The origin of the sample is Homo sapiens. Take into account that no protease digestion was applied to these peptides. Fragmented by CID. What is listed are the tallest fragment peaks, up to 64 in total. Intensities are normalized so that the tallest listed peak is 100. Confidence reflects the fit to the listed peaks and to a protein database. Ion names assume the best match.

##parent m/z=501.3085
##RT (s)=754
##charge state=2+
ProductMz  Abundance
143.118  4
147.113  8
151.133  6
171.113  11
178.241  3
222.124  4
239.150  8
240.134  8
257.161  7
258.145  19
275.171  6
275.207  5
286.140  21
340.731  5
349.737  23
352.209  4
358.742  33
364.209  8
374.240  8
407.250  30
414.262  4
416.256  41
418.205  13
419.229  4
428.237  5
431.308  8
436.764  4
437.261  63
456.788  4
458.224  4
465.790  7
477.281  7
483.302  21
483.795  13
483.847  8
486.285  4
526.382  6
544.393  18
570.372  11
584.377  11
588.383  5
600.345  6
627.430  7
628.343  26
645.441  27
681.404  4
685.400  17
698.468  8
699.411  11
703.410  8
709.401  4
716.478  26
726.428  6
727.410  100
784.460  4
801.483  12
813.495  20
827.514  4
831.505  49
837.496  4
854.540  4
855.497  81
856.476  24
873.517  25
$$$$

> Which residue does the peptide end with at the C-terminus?
K, lysine.

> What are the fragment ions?
147.113 -> y1 | 275.207 -> y2 | 431.308 -> y3 | 544.393 -> y4 | 645.441 -> y5 | 716.478 -> y6 | 358.742 -> y6++ | 831.505 -> y7 | 416.256 -> y7++ | 465.790 -> y8++ | 171.113 -> b2 | 286.140 -> b3 | 458.224 -> b5 | 727.410 -> b7 | 364.209 -> b7++ | 855.497 -> b8 | 526.382 -> y4-H2O | 627.430 -> y5-H2O | 698.468 -> y6-H2O | 349.737 -> y6-H2O++ | 813.495 -> y7-H2O | 407.250 -> y7-H2O++ | 456.788 -> y8-H2O++ | 709.401 -> b7-H2O | 837.496 -> b8-H2O | 143.118 -> a2 | 258.145 -> a3 | 699.411 -> a7 | 827.514 -> a8

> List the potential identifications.
AVDATLRKK
Match probability: 0.99